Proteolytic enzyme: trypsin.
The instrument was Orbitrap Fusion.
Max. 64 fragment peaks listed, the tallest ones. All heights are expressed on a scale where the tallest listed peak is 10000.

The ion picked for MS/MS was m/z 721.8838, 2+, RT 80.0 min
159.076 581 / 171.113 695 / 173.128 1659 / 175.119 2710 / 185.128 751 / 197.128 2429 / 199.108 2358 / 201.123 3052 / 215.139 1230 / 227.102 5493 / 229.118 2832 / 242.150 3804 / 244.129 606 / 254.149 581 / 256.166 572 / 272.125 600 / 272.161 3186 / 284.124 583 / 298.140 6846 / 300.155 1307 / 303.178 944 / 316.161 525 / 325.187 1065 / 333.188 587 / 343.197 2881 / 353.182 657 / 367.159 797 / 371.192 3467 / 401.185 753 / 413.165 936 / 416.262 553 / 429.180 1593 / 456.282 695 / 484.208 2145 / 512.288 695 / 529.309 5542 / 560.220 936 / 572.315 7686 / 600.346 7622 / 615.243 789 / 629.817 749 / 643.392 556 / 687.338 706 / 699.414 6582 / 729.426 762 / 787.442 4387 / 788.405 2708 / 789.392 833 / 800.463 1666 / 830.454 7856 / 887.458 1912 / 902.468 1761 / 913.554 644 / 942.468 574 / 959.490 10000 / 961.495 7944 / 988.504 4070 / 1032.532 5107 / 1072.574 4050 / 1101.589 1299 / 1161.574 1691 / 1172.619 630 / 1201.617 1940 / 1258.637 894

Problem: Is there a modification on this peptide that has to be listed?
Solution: No reportable modification.

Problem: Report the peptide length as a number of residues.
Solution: The peptide is 14 residues long.

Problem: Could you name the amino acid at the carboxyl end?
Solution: Arginine, R.

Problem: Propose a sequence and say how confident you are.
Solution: AAVEIGDSGLNLQR (confidence 0.99)

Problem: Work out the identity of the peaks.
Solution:
175.119 → y1
242.150 → b3
300.155 → AVE internal
303.178 → y2
343.197 → a4
353.182 → b4-H2O
371.192 → b4
416.262 → y3
643.392 → y5
787.442 → y7
902.468 → y8
942.468 → y9-NH3
959.490 → y9
1072.574 → y10
1201.617 → y11
Probable co-eluting peptide: DAPEAMMVAPVTGR (2+, m/z 722.85): b3 284.124, y3 333.188, b4 413.165, y5 529.309, y6 600.346, b6 615.243, y7 699.414, y8 830.454, y9 961.495, y10 1032.532, y11 1161.574